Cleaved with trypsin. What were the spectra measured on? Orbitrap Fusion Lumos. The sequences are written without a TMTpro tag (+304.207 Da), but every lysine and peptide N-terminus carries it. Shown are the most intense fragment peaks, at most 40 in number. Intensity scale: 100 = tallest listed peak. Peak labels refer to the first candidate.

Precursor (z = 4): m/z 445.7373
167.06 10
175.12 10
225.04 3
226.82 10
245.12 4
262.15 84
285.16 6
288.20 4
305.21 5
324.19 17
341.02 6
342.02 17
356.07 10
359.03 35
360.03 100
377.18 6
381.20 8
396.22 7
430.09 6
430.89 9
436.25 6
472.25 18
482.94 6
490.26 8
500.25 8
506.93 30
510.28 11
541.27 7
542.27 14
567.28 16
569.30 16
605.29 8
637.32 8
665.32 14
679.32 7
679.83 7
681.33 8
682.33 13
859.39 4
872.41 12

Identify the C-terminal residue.
R = arginine.

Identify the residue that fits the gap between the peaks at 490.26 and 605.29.
Here the gap is 115.03, a match for aspartate (D) with its residue mass of 115.03.

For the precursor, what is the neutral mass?
Evaluating 4 × (m/z − 1.00728) gives 1778.920 Da.

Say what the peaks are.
{"175.12": "y(1)", "245.12": "y(2)-17", "262.15": "y(2)", "305.21": "tag ion", "324.19": "b(3)^2", "377.18": "y(3)", "381.20": "y(6)^2", "396.22": "b(5)^2", "430.89": "b(9)^3", "472.25": "y(4)-18", "490.26": "y(4)", "500.25": "internal LDRD", "506.93": "b(11)^3", "510.28": "b(7)^2", "567.28": "y(10)^2", "605.29": "y(5)", "637.32": "b(9)-17^2", "859.39": "y(7)-17"}

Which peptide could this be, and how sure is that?
* RADGSLDRDLDSR, 99%

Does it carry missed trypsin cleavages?
The enzyme failed to cut after R1 and R8, giving a count of 2.

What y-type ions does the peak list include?
y1, y2, y3, y4, y5, y6 and y10.

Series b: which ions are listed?
b3, b5, b7, b9 and b11.

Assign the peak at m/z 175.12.
m/z 175.12 corresponds to y(1), i.e. the last residue (R), charge 1+.